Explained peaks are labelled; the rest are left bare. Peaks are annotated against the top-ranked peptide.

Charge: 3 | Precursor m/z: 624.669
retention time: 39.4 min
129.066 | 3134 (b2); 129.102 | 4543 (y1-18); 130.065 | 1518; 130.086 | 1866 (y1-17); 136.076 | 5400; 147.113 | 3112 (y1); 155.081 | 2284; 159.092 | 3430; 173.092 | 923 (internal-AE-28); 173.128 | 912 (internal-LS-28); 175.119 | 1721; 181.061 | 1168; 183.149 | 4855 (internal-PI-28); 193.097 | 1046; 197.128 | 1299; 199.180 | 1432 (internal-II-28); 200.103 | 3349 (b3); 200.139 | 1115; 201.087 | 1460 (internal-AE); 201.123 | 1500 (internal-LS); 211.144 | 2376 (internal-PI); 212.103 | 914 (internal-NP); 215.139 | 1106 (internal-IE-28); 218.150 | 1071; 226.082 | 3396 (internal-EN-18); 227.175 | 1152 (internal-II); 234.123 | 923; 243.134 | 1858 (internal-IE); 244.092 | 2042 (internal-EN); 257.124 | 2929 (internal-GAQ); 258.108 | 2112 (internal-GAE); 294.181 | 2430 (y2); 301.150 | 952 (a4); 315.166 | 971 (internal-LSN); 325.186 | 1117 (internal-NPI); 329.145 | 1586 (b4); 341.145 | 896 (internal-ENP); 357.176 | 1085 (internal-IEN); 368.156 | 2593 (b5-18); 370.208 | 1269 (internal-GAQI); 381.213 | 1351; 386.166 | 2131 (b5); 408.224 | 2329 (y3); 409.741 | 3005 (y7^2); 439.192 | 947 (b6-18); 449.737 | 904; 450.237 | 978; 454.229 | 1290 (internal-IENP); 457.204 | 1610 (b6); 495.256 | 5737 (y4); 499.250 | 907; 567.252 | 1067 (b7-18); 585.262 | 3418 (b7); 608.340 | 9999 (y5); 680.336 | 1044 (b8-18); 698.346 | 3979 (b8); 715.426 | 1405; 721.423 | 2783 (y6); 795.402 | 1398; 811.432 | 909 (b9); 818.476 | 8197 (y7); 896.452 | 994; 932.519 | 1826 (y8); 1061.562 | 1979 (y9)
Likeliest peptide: AGAEGAQIIENPILSNFK
Conf.: 0.99
Modifications: none | Molecular formula: C83H134N22O27 | Calculated mass: 1870.9789 Da | Intensity explained: 79% | Measured neutral mass: 1870.985 Da | Residues the ladder does not order: A1-G2

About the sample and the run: Proteolysis was carried out with trypsin. MS instrument: Q Exactive | fragmentation: HCD.